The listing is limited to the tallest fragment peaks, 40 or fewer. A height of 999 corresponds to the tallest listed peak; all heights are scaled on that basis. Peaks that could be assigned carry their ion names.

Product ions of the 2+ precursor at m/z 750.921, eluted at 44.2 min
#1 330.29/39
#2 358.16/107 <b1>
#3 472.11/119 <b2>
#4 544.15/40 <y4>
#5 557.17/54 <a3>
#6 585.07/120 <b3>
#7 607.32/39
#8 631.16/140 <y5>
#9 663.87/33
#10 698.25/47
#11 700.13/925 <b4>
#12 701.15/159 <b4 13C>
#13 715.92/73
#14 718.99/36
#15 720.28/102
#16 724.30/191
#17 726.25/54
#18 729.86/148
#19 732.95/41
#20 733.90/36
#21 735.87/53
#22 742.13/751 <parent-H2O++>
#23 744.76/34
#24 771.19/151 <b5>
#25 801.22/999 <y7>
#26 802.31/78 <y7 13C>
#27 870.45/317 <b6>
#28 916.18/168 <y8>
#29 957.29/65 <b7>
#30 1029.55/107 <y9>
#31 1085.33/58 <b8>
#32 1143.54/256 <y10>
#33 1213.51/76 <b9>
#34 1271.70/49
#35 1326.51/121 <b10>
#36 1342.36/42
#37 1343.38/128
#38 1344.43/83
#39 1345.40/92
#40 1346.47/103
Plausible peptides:
1. [+229.1629]-QNLDAVSQQLR: 0.99
Modifications: a TMT 6/10/11-plex tag on the N-terminus; Calculated mass: 1499.8259 Da; Share of listed intensity explained: 77%; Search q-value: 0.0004; Source protein: Mitotic spindle assembly checkpoint protein MAD1 (Mad1l1, Q9WTX8); Residues the ladder does not order: none

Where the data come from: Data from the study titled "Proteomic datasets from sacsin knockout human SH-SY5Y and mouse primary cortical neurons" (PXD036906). Organism: Mus musculus. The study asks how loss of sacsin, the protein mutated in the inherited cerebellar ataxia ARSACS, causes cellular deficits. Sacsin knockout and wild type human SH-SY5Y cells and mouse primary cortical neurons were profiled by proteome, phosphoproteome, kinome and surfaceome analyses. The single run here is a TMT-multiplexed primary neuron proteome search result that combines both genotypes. Proteolytic enzyme: trypsin. MS2 fragmentation method: CID. The fragment scans are low resolution (about ±0.5 m/z).